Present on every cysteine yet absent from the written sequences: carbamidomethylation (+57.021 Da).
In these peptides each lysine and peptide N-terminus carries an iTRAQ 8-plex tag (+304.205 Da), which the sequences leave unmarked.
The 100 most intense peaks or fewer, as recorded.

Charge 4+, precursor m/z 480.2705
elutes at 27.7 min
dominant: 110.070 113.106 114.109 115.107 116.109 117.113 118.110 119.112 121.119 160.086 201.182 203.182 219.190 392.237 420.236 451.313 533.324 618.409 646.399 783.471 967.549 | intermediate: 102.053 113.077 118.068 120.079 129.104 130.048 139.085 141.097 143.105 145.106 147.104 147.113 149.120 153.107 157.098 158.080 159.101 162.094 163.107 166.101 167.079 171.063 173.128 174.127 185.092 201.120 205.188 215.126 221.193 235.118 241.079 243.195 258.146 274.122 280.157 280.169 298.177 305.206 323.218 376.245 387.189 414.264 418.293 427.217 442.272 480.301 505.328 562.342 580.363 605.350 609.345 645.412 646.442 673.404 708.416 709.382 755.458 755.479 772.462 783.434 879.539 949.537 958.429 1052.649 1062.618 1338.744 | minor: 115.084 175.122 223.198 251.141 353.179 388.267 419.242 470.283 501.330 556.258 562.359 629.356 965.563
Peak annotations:
y1 451.313
y2 580.363
b1 420.236
b2 533.324
b3 646.399
b4 783.471
b4++ 392.237
b6 967.549
b8++ 605.350
b9 1338.744
y2-H2O 562.342
b6-H2O 949.537
b7-H2O 1062.618
a2 505.328
a3 618.409
int(PS-CO) 157.098
int(PS) 185.092
int(HP) 235.118
int(PSL) 298.177
int(PSLE) 427.217
int(PSLEE) 556.258
imm(H) 110.070
reporter ion 113.106
reporter ion 114.109
reporter ion 115.107
reporter ion 116.109
reporter ion 117.113
reporter ion 118.110
reporter ion 119.112
reporter ion 121.119
ID: DLLHPSLEEEK
Confidence in the match: near certain
Other candidates: n/a
Mods: only the fixed ones
Chemical formula: C71[13C]14H140N20[15N]2O27
Share of listed intensity explained: 56%
Backbone bonds with an ion: 8 of 10
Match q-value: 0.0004
Protein match: Small ribosomal subunit protein eS27-like (Rps27l, Q6ZWY3)
Position in protein: 6-16
Protein's organism: Mus musculus
Order not fixed by the main ion series: P5-S6, L7-E8

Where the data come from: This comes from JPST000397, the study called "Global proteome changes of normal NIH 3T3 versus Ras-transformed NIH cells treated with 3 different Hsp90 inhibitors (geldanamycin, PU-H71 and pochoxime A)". The sample was obtained from Mus musculus. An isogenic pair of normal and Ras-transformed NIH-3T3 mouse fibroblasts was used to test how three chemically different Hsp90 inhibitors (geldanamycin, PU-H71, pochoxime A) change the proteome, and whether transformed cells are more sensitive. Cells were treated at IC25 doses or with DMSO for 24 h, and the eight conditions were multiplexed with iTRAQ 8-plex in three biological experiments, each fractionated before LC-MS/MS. Experimental condition: material: cultured fibroblast cells; time: 24 h treatment; medium: DMEM with 10% fetal bovine serum; mixed in run: normal NIH-3T3 and Ras-transformed NIH-3T3 cells treated with vehicle (DMSO), geldanamycin, PU-H71 or pochoxime A. Digest: trypsin. The data come from TripleTOF 5600.